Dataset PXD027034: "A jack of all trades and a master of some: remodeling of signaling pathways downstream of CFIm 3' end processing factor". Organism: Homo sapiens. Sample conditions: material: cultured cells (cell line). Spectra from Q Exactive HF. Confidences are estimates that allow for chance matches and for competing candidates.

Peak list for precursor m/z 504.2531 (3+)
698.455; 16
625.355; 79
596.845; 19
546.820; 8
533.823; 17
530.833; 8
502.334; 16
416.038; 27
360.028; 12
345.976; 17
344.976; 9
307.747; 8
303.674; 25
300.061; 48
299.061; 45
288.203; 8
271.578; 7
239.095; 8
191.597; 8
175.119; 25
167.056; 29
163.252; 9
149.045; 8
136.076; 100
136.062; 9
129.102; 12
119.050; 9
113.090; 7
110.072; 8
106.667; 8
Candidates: {"YGGS(+79.97)PRDPVLTLR": "99%"}
Mods: phosphorylation on S4
Chemical formula: C63H104N19O22P
Calculated mass: 1509.7341 Da
Precursor error: +2.2 ppm
Bonds covered: 5 of 12
Explained peaks:
mz,ion
136.076,immonium Y
625.355,y12-H3PO4++
175.119,y1
596.845,y11-H3PO4++
533.823,y9++
698.455,y6
502.334,y4
288.203,y2